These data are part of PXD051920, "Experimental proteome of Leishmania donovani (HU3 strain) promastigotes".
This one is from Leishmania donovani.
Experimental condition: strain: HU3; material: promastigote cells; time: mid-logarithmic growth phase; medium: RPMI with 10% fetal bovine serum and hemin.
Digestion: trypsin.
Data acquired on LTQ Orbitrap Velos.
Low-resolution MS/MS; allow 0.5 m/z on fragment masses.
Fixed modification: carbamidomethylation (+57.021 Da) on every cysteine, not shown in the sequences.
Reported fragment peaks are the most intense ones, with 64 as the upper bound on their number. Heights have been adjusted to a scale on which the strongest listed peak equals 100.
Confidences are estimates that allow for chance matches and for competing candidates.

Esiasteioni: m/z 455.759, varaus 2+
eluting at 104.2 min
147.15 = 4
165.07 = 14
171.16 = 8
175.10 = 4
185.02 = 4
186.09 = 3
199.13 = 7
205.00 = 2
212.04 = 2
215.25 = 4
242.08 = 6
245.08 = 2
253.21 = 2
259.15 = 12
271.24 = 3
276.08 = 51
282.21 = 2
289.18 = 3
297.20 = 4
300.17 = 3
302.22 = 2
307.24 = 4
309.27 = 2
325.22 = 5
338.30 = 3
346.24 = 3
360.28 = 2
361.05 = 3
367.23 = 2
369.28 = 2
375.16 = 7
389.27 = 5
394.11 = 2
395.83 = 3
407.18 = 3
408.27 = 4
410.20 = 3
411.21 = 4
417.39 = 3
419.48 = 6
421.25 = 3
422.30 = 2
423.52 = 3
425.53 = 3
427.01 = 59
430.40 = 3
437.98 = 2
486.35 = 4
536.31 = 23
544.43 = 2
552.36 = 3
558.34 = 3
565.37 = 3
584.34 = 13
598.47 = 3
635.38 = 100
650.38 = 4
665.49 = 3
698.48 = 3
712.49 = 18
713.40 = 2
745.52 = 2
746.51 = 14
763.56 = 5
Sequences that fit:
* FQVFIEK	very high, 99%
Modifications: none; Formula: C45H67N9O11; Theoretical neutral mass: 909.4960 Da; Intensity explained: 45%; Backbone bonds with an ion: 4 of 6
Annotation:
147.15 = 4 y1
165.07 = 14 ?
171.16 = 8 ?
175.10 = 4 ?
185.02 = 4 ?
186.09 = 3 ?
199.13 = 7 ?
205.00 = 2 ?
212.04 = 2 ?
215.25 = 4 ?
242.08 = 6 ?
245.08 = 2 ?
253.21 = 2 ?
259.15 = 12 b2-NH3 or y2-NH3
271.24 = 3 ?
276.08 = 51 y2 or b2
282.21 = 2 ?
289.18 = 3 ?
297.20 = 4 ?
300.17 = 3 ?
302.22 = 2 ?
307.24 = 4 ?
309.27 = 2 ?
325.22 = 5 ?
338.30 = 3 ?
346.24 = 3 ?
360.28 = 2 ?
361.05 = 3 ?
367.23 = 2 ?
369.28 = 2 ?
375.16 = 7 b3
389.27 = 5 y3
394.11 = 2 ?
395.83 = 3 ?
407.18 = 3 ?
408.27 = 4 ?
410.20 = 3 ?
411.21 = 4 ?
417.39 = 3 ?
419.48 = 6 ?
421.25 = 3 ?
422.30 = 2 ?
423.52 = 3 ?
425.53 = 3 ?
427.01 = 59 ?
430.40 = 3 ?
437.98 = 2 ?
486.35 = 4 ?
536.31 = 23 y4
544.43 = 2 ?
552.36 = 3 ?
558.34 = 3 ?
565.37 = 3 ?
584.34 = 13 ?
598.47 = 3 ?
635.38 = 100 y5
650.38 = 4 ?
665.49 = 3 ?
698.48 = 3 ?
712.49 = 18 ?
713.40 = 2 ?
745.52 = 2 y6-H2O
746.51 = 14 y6-NH3 or b6-H2O
763.56 = 5 ?